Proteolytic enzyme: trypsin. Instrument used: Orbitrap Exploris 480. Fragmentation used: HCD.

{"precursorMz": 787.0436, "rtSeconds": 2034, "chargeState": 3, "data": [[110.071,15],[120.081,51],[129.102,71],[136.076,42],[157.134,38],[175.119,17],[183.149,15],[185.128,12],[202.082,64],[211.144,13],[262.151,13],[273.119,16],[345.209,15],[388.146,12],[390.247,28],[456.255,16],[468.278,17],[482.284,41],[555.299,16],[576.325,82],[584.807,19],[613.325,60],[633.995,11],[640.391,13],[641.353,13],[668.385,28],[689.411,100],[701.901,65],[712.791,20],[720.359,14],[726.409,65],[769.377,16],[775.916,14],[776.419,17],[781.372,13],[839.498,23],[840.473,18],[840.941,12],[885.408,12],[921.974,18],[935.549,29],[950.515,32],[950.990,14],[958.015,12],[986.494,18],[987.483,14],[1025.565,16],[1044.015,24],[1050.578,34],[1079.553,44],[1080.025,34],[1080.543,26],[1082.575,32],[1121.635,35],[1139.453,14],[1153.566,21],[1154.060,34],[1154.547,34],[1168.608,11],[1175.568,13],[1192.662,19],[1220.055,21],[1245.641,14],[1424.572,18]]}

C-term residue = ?
That is arginine (R).

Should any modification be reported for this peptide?
No, nothing to report.

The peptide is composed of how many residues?
Its length is 20 residues.

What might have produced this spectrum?
SNADEYEKDSVADFVLWKSR
Match probability: 99%
Also possible: n/a

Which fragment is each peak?
y5 = 689.411, y4 = 576.325, b2 = 202.082, imm. F = 120.081, imm. Y = 136.076, y8 = 1050.578, y7 = 935.549, y3 = 390.247, y17^2 = 1044.015, b13^2 = 712.791, y16^2 = 986.494, y15^2 = 921.974, b13 = 1424.572, y1 = 175.119, y13^2+i = 776.419, y7^2 = 468.278, b3 = 273.119, y5^2 = 345.209, b10 = 1139.453, y13^2 = 775.916, precursor-NH3^3 = 781.372, y2 = 262.151, b4 = 388.146
Apparently also in the isolation window: RGQVNLKDAADIKNNFDYGGEILMGHLR (4+, m/z 786.91): y4 = 482.284, b5 = 555.299, y5 = 613.325, b6 = 668.385, y6 = 726.409, y7 = 839.498, y10 = 1082.575, b11 = 1168.608, y11 = 1245.641